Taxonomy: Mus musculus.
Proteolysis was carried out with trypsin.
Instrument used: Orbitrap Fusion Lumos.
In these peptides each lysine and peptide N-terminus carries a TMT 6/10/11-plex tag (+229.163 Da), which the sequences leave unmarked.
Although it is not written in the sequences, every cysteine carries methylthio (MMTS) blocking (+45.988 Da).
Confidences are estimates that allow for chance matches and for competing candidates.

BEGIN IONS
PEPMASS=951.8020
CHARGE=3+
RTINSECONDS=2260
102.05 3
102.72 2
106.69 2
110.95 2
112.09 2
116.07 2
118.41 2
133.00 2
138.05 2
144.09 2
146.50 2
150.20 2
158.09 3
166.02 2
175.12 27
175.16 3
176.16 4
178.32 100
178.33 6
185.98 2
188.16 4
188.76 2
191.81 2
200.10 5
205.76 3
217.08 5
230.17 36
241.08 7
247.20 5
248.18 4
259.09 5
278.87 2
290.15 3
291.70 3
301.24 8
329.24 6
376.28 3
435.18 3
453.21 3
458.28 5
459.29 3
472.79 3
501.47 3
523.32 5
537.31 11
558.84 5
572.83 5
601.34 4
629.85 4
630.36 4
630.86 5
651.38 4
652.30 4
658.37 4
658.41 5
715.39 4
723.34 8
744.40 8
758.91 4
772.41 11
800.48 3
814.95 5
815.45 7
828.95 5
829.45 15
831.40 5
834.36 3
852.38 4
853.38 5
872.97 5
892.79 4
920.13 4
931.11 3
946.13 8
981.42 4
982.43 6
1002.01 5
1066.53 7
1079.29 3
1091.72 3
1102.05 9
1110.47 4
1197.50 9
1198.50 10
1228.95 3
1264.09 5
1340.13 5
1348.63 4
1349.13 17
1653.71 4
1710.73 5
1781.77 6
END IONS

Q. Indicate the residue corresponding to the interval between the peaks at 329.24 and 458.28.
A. With a residue mass of 129.04, glutamate (E) matches the gap of 129.04.

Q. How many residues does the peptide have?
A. 24 amino acid residues.

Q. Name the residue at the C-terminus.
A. R, arginine.

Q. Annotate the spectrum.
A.
102.05: imm E
112.09: imm R-NH3
158.09: y1-NH3
175.12: y1
230.17: intact tag
290.15: y2
301.24: a1
329.24: b1
453.21: y3
458.28: b2
472.79: b4^2
537.31: b5^2
572.83: b6^2
601.34: b7^2
629.85: b8^2
630.36: b8^2 13C
630.86: b8^2 13C2
652.30: y5
658.37: b9^2
715.39: b11^2
723.34: y6
772.41: b13^2
828.95: b14^2
834.36: y7-H2O
852.38: y7
946.13: precursor-NH3^3
981.42: y8
1110.47: y9
1197.50: y10
1198.50: y10 13C
1340.13: b23^2

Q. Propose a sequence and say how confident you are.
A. {"VEKEEAGGGGGGGISEEEAAQYDR": "99%"}

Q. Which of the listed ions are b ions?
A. b1, b2, b4, b5, b6, b7, b8, b9, b11, b13, b14 and b23.

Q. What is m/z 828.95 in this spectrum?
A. At m/z 828.95 the ion is b14^2, which denotes the first 14 residues (VEKEEAGGGGGGGI), charge 2+.

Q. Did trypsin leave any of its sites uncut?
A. It contains 1, located after K3.

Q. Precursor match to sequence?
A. From the calculated m/z, 951.8016, an error of +0.4 ppm follows.